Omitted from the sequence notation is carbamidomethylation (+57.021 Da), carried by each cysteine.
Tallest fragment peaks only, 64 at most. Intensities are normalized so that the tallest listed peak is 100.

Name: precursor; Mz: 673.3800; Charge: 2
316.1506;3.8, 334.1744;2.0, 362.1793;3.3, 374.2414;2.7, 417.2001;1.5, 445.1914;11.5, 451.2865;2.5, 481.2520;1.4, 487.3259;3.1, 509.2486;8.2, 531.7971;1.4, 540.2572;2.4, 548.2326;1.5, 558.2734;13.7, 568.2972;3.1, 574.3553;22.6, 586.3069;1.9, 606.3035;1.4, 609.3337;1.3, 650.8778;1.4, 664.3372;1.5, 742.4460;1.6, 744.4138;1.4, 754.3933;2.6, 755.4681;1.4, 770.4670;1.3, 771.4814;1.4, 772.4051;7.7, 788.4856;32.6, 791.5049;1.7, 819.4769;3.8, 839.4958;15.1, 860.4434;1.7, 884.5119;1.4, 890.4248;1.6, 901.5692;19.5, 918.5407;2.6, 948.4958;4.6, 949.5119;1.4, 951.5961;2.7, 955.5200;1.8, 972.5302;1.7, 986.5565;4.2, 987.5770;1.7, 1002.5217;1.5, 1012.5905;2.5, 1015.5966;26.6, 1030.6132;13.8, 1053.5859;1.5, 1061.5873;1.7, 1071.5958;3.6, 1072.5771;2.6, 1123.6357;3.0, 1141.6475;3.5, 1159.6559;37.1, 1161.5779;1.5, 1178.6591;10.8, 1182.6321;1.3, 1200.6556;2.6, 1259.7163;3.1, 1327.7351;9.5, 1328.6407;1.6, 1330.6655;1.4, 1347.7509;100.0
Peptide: SVEEIK[+86.0368]SLVQK, good
Modified residues: hydroxyisobutyrylation on K6
Chemical formula: C59H104N14O21
Precursor mass error: -3.4 ppm
Intensity explained: 45%
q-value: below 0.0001
From protein: Large ribosomal subunit protein mL43 (Mrpl43, Q99N89)
Residues: 93-103
Organism: Mus musculus
Order not fixed by the main ion series: S1-V2, Q10-K11
Annotation: 316.15: b(3)+ | 374.24: y(3)+ | 417.20: a(4)+ | 445.19: b(4)+ | 451.29: y(7)++ | 487.33: y(4)+ | 540.26: b(5)-H2O+ | 558.27: b(5)+ | 574.36: y(5)+ | 586.31: int(EEIK[+86.0368]) | 744.41: a(6)+ | 754.39: b(6)-H2O+ | 770.47: y(6)-H2O+ | 772.41: b(6)+ | 788.49: y(6)+ | 901.57: y(7)+ | 972.53: b(8)+ | 1012.59: y(8)-H2O+ | 1030.61: y(8)+ | 1053.59: b(9)-H2O+ | 1071.60: b(9)+ | 1141.65: y(9)-H2O+ | 1159.66: y(9)+ | 1182.63: b(10)-NH3+

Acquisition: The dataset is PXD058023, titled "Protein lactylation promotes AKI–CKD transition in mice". Sample: Mus musculus. Sample details: material: kidney. The proteins had been digested by trypsin. Note that the instrument was timsTOF Pro. Fragment peaks have been charge-reduced to 1+ wherever their charge could be determined.